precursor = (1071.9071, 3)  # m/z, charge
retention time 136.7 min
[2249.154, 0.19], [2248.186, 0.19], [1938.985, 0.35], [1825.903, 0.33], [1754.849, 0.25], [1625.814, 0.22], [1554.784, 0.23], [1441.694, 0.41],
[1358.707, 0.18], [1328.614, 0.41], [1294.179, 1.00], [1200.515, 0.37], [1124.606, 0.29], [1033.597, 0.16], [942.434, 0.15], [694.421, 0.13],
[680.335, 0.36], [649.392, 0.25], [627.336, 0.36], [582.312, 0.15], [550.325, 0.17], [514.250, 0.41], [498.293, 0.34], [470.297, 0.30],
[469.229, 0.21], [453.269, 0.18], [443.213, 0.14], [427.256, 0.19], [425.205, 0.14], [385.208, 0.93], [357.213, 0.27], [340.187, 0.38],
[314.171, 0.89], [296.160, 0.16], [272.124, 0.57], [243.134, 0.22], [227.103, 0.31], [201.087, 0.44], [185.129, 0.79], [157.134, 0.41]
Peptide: LAEALEPELPLVLAEAILKEEFDTEFQR
Match probability: 0.99
Formula: C147H233N33O47
Calculated mass: 3212.6857 Da
Precursor mass error: +4.3 ppm
Explained intensity: 91%
Backbone bonds with an ion: 16 of 27
Peak labels: [(680.335, "y5"), (942.434, "y7"), (1200.515, "y9"), (1328.614, "y10"), (1441.694, "y11"), (1554.784, "y12"), (1625.814, "y13"), (1754.849, "y14"), (1825.903, "y15"), (1938.985, "y16"), (2248.186, "y19"), (1124.606, "y19 2+"), (1294.179, "y22 2+"), (1358.707, "y23 2+"), (185.129, "b2"), (314.171, "b3"), (385.208, "b4"), (498.293, "b5"), (627.336, "b6"), (296.160, "b3-H2O"), (157.134, "a2"), (357.213, "a4"), (470.297, "a5"), (201.087, "internal-AE"), (227.103, "internal-EP"), (243.134, "internal-LE"), (272.124, "internal-AEA"), (340.187, "internal-LEP"), (427.256, "internal-EAIL"), (443.213, "internal-EALE"), (453.269, "internal-ELPL"), (469.229, "internal-LEPE"), (550.325, "internal-PELPL"), (649.392, "internal-PELPLV")]

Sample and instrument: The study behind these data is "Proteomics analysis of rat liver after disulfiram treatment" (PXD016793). The biological source of the sample is Rattus norvegicus. Enzyme used for proteolysis: trypsin. The spectra come from Q Exactive, and fragmentation was by HCD.